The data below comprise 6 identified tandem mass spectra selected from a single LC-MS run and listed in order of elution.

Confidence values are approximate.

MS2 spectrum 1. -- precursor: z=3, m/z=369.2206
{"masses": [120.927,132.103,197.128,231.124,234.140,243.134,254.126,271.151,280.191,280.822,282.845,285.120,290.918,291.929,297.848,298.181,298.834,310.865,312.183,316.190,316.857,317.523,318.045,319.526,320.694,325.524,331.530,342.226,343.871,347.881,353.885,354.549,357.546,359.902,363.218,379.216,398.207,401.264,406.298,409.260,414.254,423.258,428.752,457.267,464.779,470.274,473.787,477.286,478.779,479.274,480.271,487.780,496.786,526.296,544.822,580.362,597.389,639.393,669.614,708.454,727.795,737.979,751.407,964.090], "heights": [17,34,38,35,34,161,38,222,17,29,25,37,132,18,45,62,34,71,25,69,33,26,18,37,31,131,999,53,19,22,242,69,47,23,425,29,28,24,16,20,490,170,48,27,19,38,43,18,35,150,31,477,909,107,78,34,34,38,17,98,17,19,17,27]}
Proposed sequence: NRVPLKHEL
Conf.: 99%
Identified fragments: 132.103 = y1, 197.128 = internal VP, 234.140 = b4²⁺, 243.134 = y2-H2O, 254.126 = b2-NH3, 271.151 = b2, 342.226 = a3, 363.218 = precursor-H2O³⁺, 398.207 = y3, 414.254 = b7-H2O²⁺, 423.258 = b7²⁺, 478.779 = b8-H2O²⁺, 479.274 = b8-NH3²⁺, 487.780 = b8²⁺, 526.296 = y4, 580.362 = b5, 639.393 = y5, 708.454 = b6

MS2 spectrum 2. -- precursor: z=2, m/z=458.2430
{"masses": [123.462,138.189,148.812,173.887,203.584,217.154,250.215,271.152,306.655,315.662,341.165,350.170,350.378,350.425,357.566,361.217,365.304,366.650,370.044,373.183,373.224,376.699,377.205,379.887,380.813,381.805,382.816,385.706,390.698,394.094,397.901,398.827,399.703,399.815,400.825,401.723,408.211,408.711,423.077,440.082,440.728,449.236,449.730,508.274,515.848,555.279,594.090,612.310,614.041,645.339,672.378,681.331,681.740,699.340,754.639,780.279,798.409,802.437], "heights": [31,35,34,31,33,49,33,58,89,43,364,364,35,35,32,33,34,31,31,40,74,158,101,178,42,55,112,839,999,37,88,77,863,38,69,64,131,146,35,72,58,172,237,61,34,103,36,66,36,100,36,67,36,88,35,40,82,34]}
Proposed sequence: NRHFGSVV
Conf.: 99%
Identified fragments: 217.154 = y2, 271.152 = b2, 306.655 = b5²⁺, 341.165 = b6-H2O²⁺, 350.170 = b6²⁺, 390.698 = b7-H2O²⁺, 399.703 = b7²⁺, 408.211 = b3, 449.236 = precursor-H2O²⁺, 449.730 = precursor-NH3²⁺, 508.274 = y5, 555.279 = b4, 612.310 = b5, 645.339 = y6, 681.331 = b6-H2O, 699.340 = b6, 798.409 = b7

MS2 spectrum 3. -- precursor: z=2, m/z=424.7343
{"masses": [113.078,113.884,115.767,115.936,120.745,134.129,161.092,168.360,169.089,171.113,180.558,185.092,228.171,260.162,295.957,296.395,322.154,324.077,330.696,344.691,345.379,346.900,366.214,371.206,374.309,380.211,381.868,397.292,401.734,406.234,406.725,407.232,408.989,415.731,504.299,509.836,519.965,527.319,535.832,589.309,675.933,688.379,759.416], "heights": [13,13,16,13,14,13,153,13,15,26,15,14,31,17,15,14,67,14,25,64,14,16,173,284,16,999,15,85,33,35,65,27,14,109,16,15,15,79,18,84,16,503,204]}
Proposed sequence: SPHPGLVAA
Conf.: 99%
Identified fragments: 161.092 = y2, 171.113 = internal GL, 185.092 = b2, 260.162 = y3, 322.154 = b3, 344.691 = b7²⁺, 371.206 = b8-H2O²⁺, 380.211 = b8²⁺, 415.731 = precursor-H2O²⁺, 527.319 = y6, 589.309 = b6, 688.379 = b7, 759.416 = b8

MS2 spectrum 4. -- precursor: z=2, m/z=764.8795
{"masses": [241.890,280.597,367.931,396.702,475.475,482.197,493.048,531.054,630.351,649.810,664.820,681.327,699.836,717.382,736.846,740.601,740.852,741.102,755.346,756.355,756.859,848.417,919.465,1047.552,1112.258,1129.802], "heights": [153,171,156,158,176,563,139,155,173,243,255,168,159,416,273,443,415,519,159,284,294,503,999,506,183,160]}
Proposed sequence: (pyro)-QANNAKAMSARAEAI
Conf.: 90%
Identified fragments: 482.197 = b5, 630.351 = y6, 681.327 = b7, 717.382 = y7, 756.355 = precursor-NH3²⁺, 756.859 = precursor-NH3²⁺ M+1, 848.417 = y8, 919.465 = y9, 1047.552 = y10

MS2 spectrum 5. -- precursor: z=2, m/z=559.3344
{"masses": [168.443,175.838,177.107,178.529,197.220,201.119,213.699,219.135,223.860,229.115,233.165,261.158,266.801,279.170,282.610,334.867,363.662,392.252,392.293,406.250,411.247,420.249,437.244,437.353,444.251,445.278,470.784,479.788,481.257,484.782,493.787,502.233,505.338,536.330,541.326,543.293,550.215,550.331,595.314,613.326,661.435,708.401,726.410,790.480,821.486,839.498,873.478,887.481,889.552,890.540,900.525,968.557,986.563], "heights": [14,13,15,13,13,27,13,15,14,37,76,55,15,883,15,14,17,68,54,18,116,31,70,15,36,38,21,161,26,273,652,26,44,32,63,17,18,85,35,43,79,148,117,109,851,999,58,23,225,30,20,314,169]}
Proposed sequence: EVVERILFI
Conf.: 99%
Identified fragments: 229.115 = b2, 261.158 = y2-H2O, 279.170 = y2, 392.252 = y3, 411.247 = b7-H2O²⁺, 420.249 = b7²⁺, 445.278 = y7²⁺, 484.782 = b8-H2O²⁺, 493.787 = b8²⁺, 505.338 = y4, 550.331 = precursor-H2O²⁺, 595.314 = b5-H2O, 613.326 = b5, 661.435 = y5, 708.401 = b6-H2O, 726.410 = b6, 790.480 = y6, 821.486 = b7-H2O, 839.498 = b7, 889.552 = y7, 968.557 = b8-H2O, 986.563 = b8

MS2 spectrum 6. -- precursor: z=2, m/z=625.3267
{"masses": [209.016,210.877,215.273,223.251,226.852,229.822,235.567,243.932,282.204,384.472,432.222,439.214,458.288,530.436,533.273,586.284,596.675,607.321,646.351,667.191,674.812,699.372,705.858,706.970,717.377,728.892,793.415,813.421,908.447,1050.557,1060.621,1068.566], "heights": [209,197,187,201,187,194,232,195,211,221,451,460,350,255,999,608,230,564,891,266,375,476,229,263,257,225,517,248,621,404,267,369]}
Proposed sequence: EVLDFITHLY
Conf.: 99%
Identified fragments: 432.222 = y3, 439.214 = b4-H2O, 533.273 = y4, 586.284 = b5-H2O, 646.351 = y5, 699.372 = b6-H2O, 717.377 = b6, 793.415 = y6, 908.447 = y7, 1050.557 = b9-H2O, 1068.566 = b9

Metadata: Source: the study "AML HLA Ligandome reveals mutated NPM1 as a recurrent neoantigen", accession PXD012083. Taxonomy: Homo sapiens. Cell lysis, HLA class I capture with W6/32 or HLA-DR capture with L243 on Protein A Sepharose, acetic acid elution, MWCO filtration, C18 StageTip desalting; nanoLC-MS/MS on in-house C18 columns, Orbitrap Elite (patients) or Fusion Lumos (cell lines). Sample conditions: material: peripheral blood mononuclear cells; clinical group: acute myeloid leukemia; extract: HLA-bound peptides (immunoprecipitation). Enzyme: none (no digestion step). MS2 fragmentation method: CID.